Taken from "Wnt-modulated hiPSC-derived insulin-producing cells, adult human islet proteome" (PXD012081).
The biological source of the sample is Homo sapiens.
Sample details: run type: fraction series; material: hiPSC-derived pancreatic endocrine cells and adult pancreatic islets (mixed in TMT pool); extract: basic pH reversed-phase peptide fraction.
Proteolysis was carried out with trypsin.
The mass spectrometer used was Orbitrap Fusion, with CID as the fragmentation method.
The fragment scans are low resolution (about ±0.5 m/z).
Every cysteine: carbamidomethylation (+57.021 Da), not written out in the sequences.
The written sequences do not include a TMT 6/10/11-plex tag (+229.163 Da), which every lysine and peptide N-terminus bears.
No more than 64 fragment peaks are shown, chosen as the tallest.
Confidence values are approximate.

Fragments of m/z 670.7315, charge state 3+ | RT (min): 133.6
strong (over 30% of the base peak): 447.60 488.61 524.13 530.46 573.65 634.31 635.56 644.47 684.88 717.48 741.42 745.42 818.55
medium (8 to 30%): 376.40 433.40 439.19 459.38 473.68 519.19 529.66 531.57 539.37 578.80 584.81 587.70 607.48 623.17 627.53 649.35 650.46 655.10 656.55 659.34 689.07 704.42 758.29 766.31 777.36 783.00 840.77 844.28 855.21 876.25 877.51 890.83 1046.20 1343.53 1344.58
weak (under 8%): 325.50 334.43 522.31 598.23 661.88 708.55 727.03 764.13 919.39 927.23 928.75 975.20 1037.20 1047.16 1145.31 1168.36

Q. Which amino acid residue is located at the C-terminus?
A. K (lysine).

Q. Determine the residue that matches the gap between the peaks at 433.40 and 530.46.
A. For a gap of 97.06, the match is proline (P), with residue mass 97.05.

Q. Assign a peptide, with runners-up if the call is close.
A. TPYLGDVAVVVHPGK
Assignment confidence: 99%
Could also be: n/a

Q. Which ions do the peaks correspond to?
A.
m/z 376.40: y1 +K
m/z 433.40: y2 +G
m/z 530.46: y3 +P
m/z 334.43: y4^2+ +H
m/z 840.77: y14^2+
m/z 704.42: b4
m/z 488.61: b7^2+ +GDV
m/z 524.13: b8^2+ +A
m/z 573.65: b9^2+ +V
m/z 623.17: b10^2+ +V
m/z 783.00: y13-18^2+
m/z 531.57: y3 iso1

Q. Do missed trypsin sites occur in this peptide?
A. No, none.

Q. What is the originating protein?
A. Dihydropyrimidinase-related protein 5 (DPYSL5, Q9BPU6), residues 490 to 504.

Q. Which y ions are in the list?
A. y1, y2, y3, y4 and y14.